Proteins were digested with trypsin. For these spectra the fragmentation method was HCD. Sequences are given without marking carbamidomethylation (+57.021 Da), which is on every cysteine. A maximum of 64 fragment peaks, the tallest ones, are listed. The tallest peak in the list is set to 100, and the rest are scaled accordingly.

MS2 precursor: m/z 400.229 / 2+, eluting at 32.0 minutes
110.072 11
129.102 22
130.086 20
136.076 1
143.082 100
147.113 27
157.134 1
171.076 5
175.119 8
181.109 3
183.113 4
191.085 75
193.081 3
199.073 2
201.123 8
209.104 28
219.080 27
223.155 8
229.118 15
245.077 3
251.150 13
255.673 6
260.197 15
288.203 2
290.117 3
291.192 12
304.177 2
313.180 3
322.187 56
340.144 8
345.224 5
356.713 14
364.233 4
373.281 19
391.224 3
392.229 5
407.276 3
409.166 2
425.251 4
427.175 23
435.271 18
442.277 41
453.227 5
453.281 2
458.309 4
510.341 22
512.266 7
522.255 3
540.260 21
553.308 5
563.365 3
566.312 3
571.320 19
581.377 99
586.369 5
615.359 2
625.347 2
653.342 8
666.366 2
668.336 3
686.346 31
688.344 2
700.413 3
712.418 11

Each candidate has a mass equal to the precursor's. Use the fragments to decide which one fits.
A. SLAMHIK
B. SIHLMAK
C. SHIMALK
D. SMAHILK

SMAHILK, listed as D.

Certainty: confident
Peak assignments: y1 at 147.11, y2 at 260.20, y3 at 373.28, y4 at 510.34, y4²⁺ at 255.67, y5 at 581.38, y5²⁺ at 291.19, y6 at 712.42, y6²⁺ at 356.71, b2 at 219.08, b3 at 290.12, b4 at 427.18, b5 at 540.26, b6 at 653.34, y1-H2O at 129.10, y1-NH3 at 130.09, b4-H2O at 409.17, a2 at 191.09, a5 at 512.27, a6 at 625.35, precursor-H2O²⁺ at 391.22, int(AH-CO) at 181.11, int(AH) at 209.10, int(HI-CO) at 223.16, int(HI) at 251.15, int(AHI) at 322.19, int(MAH) at 340.14, int(HIL) at 364.23, int(AHIL) at 435.27, int(MAHI) at 453.23, imm(H) at 110.07